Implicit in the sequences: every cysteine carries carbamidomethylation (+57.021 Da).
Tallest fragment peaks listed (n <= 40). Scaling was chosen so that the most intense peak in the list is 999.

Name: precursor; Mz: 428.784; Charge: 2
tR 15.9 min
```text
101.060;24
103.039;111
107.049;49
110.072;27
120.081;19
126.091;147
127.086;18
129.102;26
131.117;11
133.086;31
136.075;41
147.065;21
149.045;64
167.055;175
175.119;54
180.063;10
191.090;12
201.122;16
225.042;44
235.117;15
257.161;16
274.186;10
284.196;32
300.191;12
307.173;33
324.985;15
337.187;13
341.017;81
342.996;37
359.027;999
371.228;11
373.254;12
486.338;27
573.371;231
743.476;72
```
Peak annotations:
573.371: y5
126.091: immonium K(ac)-NH3
175.119: y1
284.196: b2
486.338: y4
257.161: y2-NH3
373.254: y3
371.228: b3
274.186: y2
Possible sequences:
- K(ac)LSLVVR, probability 95%
Elemental formula: C39H73N11O10
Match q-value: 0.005
Protein: Polyphosphate kinase (ppk, Q9KZV6)
Species: Streptomyces coelicolor

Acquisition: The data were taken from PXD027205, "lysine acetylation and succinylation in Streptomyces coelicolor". The biological material was derived from Streptomyces coelicolor. The study maps lysine acetylation and succinylation in Streptomyces coelicolor and tests how deleting the sirtuin-type deacylases CobB1 and CobB2 changes them. Wild type was profiled for the acetylome, and wild type, ∆SccobB1 and ∆SccobB2 were quantified in three biological replicates after antibody enrichment of acetylated or succinylated peptides. The sample: strain: M145; material: mycelium cells; medium: TSB with 50 mM glucose; time: log phase, 2 days. Enzymatic digestion was performed using trypsin. Acquired on Q Exactive HF-X with HCD.